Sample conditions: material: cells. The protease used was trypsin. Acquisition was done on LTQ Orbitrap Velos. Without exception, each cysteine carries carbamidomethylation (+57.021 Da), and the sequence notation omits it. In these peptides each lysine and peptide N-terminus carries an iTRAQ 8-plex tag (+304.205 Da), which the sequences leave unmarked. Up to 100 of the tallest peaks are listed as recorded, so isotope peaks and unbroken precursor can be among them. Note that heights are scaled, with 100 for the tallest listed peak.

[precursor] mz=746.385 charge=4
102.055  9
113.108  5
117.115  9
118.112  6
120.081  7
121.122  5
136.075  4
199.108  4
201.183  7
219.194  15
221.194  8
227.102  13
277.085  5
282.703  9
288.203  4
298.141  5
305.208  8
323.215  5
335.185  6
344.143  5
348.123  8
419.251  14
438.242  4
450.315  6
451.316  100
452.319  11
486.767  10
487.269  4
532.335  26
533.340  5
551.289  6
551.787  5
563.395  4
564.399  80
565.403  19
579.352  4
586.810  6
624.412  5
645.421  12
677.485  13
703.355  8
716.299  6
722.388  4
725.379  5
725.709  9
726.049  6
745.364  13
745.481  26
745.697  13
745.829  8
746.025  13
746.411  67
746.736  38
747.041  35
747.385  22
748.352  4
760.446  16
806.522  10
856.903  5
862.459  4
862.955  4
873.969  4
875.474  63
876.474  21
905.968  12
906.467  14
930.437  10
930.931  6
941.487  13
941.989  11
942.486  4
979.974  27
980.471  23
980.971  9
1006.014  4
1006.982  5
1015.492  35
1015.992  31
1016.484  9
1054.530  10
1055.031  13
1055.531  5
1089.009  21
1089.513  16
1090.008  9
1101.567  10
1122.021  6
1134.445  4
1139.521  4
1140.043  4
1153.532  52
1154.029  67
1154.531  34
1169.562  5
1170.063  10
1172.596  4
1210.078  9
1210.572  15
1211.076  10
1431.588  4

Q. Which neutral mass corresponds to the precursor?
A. 2981.511 Da, which is the difference m/z − 1.00728 multiplied by 4.

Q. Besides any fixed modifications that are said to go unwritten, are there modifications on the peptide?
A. Yes, namely oxidation on M17.

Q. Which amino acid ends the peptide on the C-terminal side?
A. Lysine (K)

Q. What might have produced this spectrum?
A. NILDDPEASSNDHFVAM(ox)ELLK
Confidence in the match: 99%
Close rivals: none found

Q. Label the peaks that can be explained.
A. 102.055 = Imm-E; 113.108 = reporter ion; 117.115 = reporter ion; 118.112 = reporter ion; 121.122 = reporter ion; 199.108 = internal PE-CO; 227.102 = internal PE; 277.085 = internal M(ox)E; 282.703 = y2++; 298.141 = internal PEA; 344.143 = internal LDD; 348.123 = internal AM(ox)E; 419.251 = b1; 451.316 = y1; 452.319 = y1 13C; 532.335 = b2; 533.340 = b2 13C; 564.399 = y2; 565.403 = y2 13C; 645.421 = b3; 677.485 = y3; 703.355 = y16+++; 760.446 = b4; 806.522 = y4; 856.903 = b13++; 862.459 = y12++; 862.955 = y12++ 13C; 873.969 = y13-CH4SO++; 875.474 = b5; 876.474 = b5 13C; 905.968 = y13++; 906.467 = y13++ 13C; 930.437 = b14++; 930.931 = b14++ 13C; 941.487 = y14++; 941.989 = y14++ 13C; 942.486 = y14++ 13C2; 979.974 = b15++; 980.471 = b15++ 13C; 980.971 = b15++ 13C2; 1006.014 = y15++; 1006.982 = b16-NH3++; 1015.492 = b16++; 1015.992 = b16++ 13C; 1054.530 = y16++; 1055.031 = y16++ 13C; 1055.531 = y16++ 13C2; 1089.009 = b17++; 1089.513 = b17++ 13C; 1090.008 = b17++ 13C2; 1101.567 = b7; 1153.532 = b18++; 1154.029 = b18++ 13C; 1154.531 = b18++ 13C2; 1169.562 = y18++; 1170.063 = y18++ 13C; 1172.596 = b8; 1210.078 = b19++; 1210.572 = b19++ 13C; 1211.076 = b19++ 13C2

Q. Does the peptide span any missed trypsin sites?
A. No site was missed.

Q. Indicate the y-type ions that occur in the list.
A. y1, y2, y3, y4, y12, y13, y14, y15, y16 and y18.

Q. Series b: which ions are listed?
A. b1, b2, b3, b4, b5, b7, b8, b13, b14, b15, b16, b17, b18 and b19.